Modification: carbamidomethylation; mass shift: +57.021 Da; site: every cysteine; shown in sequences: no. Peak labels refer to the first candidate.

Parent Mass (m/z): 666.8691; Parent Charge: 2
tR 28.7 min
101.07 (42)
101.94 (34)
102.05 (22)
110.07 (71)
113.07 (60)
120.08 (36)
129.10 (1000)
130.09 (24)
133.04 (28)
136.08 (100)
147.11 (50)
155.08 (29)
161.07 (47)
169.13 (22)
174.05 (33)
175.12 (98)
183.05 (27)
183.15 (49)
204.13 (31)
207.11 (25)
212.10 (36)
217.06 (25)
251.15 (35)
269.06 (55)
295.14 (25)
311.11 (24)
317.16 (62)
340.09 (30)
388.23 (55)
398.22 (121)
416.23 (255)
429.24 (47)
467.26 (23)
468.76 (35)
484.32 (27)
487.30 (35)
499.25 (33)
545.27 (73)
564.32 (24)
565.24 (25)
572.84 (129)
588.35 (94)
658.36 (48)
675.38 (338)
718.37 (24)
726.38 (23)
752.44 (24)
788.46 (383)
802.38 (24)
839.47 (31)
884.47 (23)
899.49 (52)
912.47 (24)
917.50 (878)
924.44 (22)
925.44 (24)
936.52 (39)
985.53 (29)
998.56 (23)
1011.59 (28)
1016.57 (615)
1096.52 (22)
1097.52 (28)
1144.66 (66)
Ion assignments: imm E 102.05; a2 161.07; y1 175.12; b3 317.16; y3 388.23; b4-H2O 398.22; b4 416.23; y4 487.30; b5 545.27; y10-NH3++ 564.32; y10++ 572.84; y5 588.35; b6 658.36; y6 675.38; y7 788.46; y8-H2O 899.49; y8 917.50; y9-H2O 998.56; y9 1016.57; y10 1144.66
Peptide candidates:
  GMKVELSTVNVR (prob. 99%)
Molecular formula: C56H101N17O18S
Mass error: +0.4 ppm
Explained intensity: 58%
Bond coverage: 9 of 11
Protein match: Small ribosomal subunit protein mS31 (MRPS31, Q92665)
Residues: 105-116
Species: Homo sapiens

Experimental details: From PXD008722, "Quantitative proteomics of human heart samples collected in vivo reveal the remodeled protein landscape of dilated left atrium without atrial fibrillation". The sample material stems from Homo sapiens. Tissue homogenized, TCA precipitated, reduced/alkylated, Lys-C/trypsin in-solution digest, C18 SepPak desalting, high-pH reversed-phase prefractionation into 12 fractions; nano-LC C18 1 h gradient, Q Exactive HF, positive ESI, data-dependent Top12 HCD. Sample details: material: right atrium biopsy; clinical group: mitral valve regurgitation; fraction: 6. Digestion of the proteins employed trypsin. Peptides were fragmented with HCD.